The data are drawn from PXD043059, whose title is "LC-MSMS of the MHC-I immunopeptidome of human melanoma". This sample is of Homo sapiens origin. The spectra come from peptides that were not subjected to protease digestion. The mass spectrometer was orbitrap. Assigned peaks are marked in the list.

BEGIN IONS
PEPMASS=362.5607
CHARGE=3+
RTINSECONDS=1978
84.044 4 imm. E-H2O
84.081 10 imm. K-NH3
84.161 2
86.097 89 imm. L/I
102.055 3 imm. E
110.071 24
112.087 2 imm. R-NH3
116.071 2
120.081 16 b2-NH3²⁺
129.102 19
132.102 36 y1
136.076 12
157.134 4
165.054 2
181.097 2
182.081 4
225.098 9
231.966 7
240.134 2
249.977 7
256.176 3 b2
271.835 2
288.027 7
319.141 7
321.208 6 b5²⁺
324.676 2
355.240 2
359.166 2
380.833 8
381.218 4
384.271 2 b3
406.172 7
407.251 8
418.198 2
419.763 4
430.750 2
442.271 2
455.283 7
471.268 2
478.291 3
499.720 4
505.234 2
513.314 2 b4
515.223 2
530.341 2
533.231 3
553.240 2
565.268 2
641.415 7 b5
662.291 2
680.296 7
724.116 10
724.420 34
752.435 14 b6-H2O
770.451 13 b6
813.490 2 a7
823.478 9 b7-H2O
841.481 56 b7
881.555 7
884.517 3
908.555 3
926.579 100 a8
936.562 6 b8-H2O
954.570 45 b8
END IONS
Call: RVKEKEAIL
Estimated probability: 0.99
Runners-up: none in contention
Elemental formula: C48H88N14O14
Theoretical neutral mass: 1084.6604 Da
Matched intensity: 63%
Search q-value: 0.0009
From protein: Septin-10 (SEPTIN10, Q9P0V9)
Protein positions: 373-381
Organism: Homo sapiens
Neutral mass: 1084.660 Da